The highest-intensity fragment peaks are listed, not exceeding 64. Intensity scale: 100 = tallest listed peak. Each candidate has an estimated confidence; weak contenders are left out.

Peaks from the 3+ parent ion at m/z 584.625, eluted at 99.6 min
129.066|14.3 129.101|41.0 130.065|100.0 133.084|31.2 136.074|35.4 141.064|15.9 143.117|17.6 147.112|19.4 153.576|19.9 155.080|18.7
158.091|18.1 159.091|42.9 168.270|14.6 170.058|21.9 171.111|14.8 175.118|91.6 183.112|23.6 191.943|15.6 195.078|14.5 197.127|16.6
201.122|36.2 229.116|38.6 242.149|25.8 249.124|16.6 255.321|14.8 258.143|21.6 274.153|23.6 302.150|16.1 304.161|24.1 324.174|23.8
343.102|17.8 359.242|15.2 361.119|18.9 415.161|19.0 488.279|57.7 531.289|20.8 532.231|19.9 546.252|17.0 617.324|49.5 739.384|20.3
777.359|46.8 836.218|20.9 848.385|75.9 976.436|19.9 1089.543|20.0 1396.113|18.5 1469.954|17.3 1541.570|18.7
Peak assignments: [(158.09, "y1-NH3"), (175.12, "y1"), (201.12, "a2"), (229.12, "b2"), (304.16, "y2"), (343.10, "internal AC[+57.0215]E-H2O"), (361.12, "internal AC[+57.0215]E"), (488.28, "y4"), (546.25, "b5-H2O"), (617.32, "y5"), (777.36, "y6"), (848.39, "y7"), (976.44, "y8"), (1089.54, "y9")]
Shortlist: {"LDFSTVIQAC[+57.0215]EALER": "99%"}
PTMs: carbamidomethylation on C10
Calculated mass: 1750.8560 Da
Share of listed intensity explained: 40%
From protein: Putative dCTP deaminase (NITMOv2_3786, A0A0K2GHR9)
Residues: 265-279
Taxon: Nitrospira moscoviensis
Order not fixed by the main ion series: L1-D2, F3-V6, A12-L13

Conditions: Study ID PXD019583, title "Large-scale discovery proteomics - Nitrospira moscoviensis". The sample was prepared from Nitrospira moscoviensis. The digest was prepared with trypsin. For these measurements the instrument was Q Exactive.